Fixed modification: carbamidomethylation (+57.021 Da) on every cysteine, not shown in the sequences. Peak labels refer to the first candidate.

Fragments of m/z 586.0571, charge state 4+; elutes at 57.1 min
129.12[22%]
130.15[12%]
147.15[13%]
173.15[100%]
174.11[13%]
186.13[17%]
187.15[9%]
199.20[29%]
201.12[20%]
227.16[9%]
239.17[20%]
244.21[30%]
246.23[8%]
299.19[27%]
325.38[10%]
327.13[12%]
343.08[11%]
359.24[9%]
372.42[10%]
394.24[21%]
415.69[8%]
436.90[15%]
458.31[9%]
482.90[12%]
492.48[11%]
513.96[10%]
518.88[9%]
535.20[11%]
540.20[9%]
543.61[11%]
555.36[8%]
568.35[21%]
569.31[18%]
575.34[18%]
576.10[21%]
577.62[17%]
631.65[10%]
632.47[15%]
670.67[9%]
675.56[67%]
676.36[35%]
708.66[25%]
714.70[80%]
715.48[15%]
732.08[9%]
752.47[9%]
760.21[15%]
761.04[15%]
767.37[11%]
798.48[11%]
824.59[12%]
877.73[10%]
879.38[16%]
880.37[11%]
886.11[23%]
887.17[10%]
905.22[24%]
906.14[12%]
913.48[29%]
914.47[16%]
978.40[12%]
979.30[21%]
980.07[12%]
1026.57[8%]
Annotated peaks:
m/z 147.15: y1
m/z 246.23: y2
m/z 535.20: y5
m/z 518.88: y10++
m/z 575.34: y11++
m/z 675.56: y13++
m/z 732.08: y14++
m/z 905.22: y17++
m/z 978.40: y18++
m/z 714.70: y20+++
m/z 201.12: b2
m/z 879.38: b8
m/z 129.12: y1-H2O
m/z 173.15: a2
m/z 880.37: b8 13C
Possible sequences:
1. SLGKFCEGLSILNRGSSGMTVK (99%)
Mass error: +2.7 ppm; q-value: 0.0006; Neutral mass: 2340.199 Da; Residues the ladder does not order: S1-L2, G3-K4, C6-G8, S10-I11, N13-S17, G18-T20

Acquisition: The material is from Sus scrofa domesticus. Conditions of this sample: strain: Duroc; material: seminal plasma extracellular vesicles; method: nano-LC C18, Orbitrap Fusion Lumos, positive mode, data-dependent acquisition. Cleaved with trypsin. Peptides were fragmented with HCD. Fragment tolerance: 0.5 m/z.